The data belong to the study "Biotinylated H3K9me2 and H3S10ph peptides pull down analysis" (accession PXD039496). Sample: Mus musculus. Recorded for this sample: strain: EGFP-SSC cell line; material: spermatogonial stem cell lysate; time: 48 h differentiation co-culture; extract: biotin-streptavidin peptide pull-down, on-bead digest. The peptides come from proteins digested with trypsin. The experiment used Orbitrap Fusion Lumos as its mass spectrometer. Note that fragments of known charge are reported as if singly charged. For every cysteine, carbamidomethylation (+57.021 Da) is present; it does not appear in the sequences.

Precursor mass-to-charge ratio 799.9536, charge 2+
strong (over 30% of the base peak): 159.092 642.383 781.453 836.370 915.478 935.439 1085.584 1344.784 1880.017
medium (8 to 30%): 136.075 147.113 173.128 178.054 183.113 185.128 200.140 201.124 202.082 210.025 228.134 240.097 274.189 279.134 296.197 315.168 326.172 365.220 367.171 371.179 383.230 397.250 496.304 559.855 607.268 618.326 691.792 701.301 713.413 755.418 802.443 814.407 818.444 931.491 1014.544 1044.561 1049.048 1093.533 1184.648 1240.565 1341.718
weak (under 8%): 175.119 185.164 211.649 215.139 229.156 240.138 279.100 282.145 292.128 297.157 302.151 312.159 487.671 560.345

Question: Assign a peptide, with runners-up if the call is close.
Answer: LSLTVAVDSAPEVAVK
Chance of being right: 0.99
Alternatives: none in contention

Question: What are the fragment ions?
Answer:
ion	m/z
y1	147.113
a2	173.128
b2-H2O	183.113
b2	201.124
y2-NH3	229.156
b3-H2O	296.197
int(PEV)	326.172
y6	642.383
y7	713.413
b8-H2O	781.453
y9	915.478
y10	1014.544
y11	1085.584
y12	1184.648